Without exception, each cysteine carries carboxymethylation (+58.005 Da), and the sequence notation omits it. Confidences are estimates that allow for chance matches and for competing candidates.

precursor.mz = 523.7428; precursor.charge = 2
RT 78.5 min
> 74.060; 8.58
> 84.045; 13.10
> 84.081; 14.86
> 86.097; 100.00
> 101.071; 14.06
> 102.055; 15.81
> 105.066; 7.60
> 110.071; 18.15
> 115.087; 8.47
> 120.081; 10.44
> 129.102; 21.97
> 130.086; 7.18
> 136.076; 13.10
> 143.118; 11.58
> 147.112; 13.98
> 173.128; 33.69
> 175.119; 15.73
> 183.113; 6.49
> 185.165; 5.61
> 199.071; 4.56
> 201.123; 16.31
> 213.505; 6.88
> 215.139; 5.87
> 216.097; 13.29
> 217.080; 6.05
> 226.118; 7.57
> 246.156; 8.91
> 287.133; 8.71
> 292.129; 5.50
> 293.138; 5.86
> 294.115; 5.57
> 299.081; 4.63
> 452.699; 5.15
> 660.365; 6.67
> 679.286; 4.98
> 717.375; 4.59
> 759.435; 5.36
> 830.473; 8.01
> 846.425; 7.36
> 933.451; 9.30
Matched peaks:
147.112  y1+
679.286  y5+
452.699  y7++
129.102  y1-H2O+
130.086  y1-NH3+
115.087  a2+
84.045  imm Q-NH3
84.081  imm K-NH3
101.071  imm Q
Best match: AAPQWCQGK (confidence 90%)
Elemental formula: C45H67N13O14S
Precursor error: +5.7 ppm
Bonds covered: 3 of 8
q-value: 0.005
Precursor neutral mass: 1045.471 Da
Order not shown by the fragments: P3-Q4, W5-G8

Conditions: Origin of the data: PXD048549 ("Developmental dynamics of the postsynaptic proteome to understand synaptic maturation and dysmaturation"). Species in the dataset: Callithrix jacchus and Mus musculus. Sample details: health: normal; time: adult; extract: postsynaptic density fraction. Protease used: trypsin. Acquired on Q Exactive HF-X with HCD.